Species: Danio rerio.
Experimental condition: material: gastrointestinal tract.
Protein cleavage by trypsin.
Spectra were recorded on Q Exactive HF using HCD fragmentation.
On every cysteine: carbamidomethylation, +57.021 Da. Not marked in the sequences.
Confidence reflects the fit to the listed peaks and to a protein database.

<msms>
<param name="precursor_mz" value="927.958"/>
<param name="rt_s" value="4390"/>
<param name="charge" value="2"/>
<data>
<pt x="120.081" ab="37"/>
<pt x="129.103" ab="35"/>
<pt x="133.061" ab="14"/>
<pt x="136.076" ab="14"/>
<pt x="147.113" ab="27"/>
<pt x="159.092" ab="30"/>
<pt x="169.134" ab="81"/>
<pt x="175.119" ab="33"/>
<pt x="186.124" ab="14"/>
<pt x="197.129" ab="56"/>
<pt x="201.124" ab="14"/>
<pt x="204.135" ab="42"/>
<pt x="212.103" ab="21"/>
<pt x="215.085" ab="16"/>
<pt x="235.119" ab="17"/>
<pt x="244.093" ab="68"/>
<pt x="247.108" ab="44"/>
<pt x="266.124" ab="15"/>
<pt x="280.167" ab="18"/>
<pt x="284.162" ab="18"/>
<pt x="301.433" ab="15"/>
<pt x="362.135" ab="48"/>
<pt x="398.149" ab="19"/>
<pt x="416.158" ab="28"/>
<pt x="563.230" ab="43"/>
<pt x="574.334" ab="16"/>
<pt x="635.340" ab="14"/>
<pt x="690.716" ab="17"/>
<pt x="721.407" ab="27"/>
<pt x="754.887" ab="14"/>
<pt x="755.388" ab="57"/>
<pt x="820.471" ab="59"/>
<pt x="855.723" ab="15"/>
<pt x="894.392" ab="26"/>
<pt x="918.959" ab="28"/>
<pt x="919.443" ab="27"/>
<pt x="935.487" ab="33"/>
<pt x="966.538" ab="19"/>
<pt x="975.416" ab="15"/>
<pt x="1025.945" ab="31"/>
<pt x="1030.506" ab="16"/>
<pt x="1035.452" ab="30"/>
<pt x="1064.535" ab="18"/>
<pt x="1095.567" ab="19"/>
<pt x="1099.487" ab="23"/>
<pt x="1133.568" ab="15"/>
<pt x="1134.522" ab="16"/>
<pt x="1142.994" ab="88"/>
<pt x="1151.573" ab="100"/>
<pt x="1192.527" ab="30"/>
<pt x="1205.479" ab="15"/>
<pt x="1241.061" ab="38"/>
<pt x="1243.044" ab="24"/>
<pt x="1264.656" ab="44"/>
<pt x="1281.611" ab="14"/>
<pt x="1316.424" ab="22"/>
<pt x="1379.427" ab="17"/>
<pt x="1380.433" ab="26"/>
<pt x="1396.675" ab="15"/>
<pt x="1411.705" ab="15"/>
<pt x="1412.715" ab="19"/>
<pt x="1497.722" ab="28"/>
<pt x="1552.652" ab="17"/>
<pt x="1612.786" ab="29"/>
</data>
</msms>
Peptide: M[+15.9949]LS[-18.0106]NFLSEDVFTQGLR [leaning]
Precursor neutral mass: 1853.901 Da
Marked peaks: 120.08 -> F immonium | 175.12 -> y1 | 197.13 -> b2-CH4SO | 574.33 -> y5 | 721.41 -> y6 | 754.89 -> y13-NH3++ | 820.47 -> y7 | 918.96 -> prec-H2O++ | 919.44 -> prec-NH3++ | 935.49 -> y8 | 1035.45 -> b9 | 1064.54 -> y9 | 1133.57 -> y10-H2O | 1134.52 -> b10 | 1151.57 -> y10 | 1264.66 -> y11 | 1411.71 -> y12 | 1412.72 -> y12 isotope